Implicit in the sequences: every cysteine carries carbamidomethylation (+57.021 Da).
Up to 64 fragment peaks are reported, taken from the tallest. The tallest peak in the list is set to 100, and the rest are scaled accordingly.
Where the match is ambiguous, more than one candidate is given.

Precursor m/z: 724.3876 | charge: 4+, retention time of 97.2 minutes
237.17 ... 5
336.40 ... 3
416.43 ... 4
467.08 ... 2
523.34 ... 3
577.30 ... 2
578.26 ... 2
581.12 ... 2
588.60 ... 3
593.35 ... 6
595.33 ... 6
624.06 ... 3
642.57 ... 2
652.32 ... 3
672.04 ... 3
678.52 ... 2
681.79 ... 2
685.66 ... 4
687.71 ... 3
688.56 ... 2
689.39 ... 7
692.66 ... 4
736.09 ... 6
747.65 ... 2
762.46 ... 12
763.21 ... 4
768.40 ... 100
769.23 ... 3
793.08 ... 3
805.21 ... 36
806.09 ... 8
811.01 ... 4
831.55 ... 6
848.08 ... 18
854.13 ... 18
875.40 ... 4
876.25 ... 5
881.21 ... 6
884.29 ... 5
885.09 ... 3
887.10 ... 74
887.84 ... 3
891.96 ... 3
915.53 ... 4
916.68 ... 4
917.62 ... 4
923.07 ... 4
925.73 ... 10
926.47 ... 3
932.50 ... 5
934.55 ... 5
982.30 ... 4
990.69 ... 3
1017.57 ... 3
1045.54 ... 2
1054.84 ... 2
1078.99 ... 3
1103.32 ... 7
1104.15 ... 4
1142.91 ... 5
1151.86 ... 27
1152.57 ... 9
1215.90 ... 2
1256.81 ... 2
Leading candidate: VHVEQPPQIVRPPWADLTNEGDRLK
Certainty: 99%
Elemental formula: C129H204N38O38
Precursor mass error: +0.5 ppm
Bonds covered: 8 of 24
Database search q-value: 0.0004
Source protein: Interference hedgehog (ihog, Q9VM64)
Observed mass: 2893.521 Da
Peaks accounted for: 768.40 -> y20^3, 887.10 -> y23^3, 805.21 -> y21-18^3 or y21-17^3, 1151.86 -> y20^2, 854.13 -> y22^3, 848.08 -> y22-18^3, 762.46 -> y20-18^3 or y20-17^3, 925.73 -> b16^2, 1103.32 -> y19^2, 593.35 -> b5, 831.55 -> y7, 237.17 -> b2, 932.50 -> y8, 990.69 -> y17^2, 523.34 -> y9^2

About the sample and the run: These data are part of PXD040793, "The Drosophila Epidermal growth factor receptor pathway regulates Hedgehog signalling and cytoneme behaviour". The sample is from Drosophila melanogaster. The sample: material: whole larvae; genotype: act-Gal4, Gal80ts > UAS-Ihog-RFP; treatment: RFP-Trap pull-down of Ihog-RFP; time: 18 h transgene expression; extract: RFP-Trap immunoprecipitate. Digestion enzyme: trypsin. Peptides were fragmented with CID and the spectra were recorded on LTQ Orbitrap Velos. Fragment masses are of low resolution, good to about 0.5 m/z.